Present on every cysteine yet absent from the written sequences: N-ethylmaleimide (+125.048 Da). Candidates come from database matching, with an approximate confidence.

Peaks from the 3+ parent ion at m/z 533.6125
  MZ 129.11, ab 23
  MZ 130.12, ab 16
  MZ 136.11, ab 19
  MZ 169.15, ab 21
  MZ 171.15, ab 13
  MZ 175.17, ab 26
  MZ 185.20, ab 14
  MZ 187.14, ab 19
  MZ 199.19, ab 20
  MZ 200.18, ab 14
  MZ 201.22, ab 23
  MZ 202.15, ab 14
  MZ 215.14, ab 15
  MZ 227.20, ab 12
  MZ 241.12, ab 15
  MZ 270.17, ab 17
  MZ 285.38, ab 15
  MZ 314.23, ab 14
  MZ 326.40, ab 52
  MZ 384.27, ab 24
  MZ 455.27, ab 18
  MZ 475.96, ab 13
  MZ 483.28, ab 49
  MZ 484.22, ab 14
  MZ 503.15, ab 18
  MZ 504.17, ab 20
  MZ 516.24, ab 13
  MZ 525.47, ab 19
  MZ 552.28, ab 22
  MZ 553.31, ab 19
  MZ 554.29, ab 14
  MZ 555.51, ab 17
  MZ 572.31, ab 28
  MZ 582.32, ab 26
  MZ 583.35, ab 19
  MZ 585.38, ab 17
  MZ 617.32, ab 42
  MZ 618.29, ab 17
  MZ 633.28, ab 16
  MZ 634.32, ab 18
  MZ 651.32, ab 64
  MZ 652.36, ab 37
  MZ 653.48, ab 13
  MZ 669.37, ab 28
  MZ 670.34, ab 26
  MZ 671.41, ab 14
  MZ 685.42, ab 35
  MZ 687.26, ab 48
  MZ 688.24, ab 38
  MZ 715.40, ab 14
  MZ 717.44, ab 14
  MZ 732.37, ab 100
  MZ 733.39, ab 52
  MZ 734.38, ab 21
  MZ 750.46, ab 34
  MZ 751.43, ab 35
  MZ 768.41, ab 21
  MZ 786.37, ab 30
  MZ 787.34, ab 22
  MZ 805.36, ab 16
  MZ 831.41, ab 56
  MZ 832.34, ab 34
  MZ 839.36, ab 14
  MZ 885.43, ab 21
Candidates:
1. VPTANVSVVDLTCR - confident
PTMs: only the fixed ones | Source protein: Glyceraldehyde-3-phosphate dehydrogenase (GAPDH, P04406) | Organism: Homo sapiens | Observed mass: 1597.816 Da | Order taken from the database: P2-T3, A4-N5, T12-C13
Ions assigned: 169.15 a2, 175.17 y1, 270.17 a3, 326.40 b7-H2O++, 455.27 a5, 483.28 b5, 484.22 b5 13C, 504.17 y3, 582.32 b6, 617.32 y4, 618.29 y4 13C, 651.32 y11++, 669.37 b7, 732.37 y5, 733.39 y5 13C, 750.46 y13++, 768.41 b8, 831.41 y6, 832.34 y6 13C

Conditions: Organisms in this study: Homo sapiens and Mus musculus. The sample: extract: in-gel tryptic digest. Enzyme used for proteolysis: trypsin. The fragmentation method was HCD, and the measurements were made on Orbitrap Fusion Lumos. Fragment m/z values are accurate only to about 0.5.